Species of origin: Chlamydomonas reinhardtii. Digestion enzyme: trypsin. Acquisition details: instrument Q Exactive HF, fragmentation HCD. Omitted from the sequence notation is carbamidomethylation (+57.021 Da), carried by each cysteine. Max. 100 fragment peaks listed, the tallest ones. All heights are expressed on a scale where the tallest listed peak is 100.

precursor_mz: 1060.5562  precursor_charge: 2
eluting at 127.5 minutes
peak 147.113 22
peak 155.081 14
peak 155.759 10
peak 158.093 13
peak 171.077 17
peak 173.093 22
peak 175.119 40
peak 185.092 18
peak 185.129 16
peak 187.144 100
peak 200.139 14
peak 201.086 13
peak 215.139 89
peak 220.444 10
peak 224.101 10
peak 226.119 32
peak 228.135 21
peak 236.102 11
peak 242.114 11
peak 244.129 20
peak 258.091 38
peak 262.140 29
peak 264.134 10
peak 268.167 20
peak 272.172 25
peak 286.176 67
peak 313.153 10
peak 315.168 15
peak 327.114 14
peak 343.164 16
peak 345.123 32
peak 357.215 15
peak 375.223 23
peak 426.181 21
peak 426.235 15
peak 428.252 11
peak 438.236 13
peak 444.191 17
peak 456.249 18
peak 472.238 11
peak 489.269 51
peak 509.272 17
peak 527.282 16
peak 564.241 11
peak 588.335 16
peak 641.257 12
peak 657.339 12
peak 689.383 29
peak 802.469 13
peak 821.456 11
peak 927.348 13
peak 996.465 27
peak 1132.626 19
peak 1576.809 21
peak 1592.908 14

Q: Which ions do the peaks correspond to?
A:
y(1) 147.113
y(2) 262.140
y(3) 375.223
y(4) 489.269
y(5) 588.335
y(6) 689.383
y(7) 802.469
y(11) 1132.626
b(2) 215.139
b(3) 286.176
b(4) 357.215
y(2)-H2O 244.129
y(4)-NH3 472.238
b(3)-H2O 268.167
b(6)-H2O 527.282
a(2) 187.144
internal AT-H2O 155.081
internal AT 173.093
internal SP 185.092
internal LA 185.129
internal NL-CO 200.139
internal NL 228.135
internal PC 258.091
internal TVN 315.168
internal SPC-H2O 327.114
internal NLD 343.164
internal SPC 345.123
internal LTVN 428.252
internal PCSV 444.191

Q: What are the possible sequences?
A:
1) TLAATSPCSVAGTTLTVNLDK (0.99)

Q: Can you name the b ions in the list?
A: b2, b3 and b4.

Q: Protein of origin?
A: Uncharacterized protein (CHLRE_09g392867v5, A0A2K3DCH9), residues 3034 to 3054 (other genes whose proteins hold it: 1).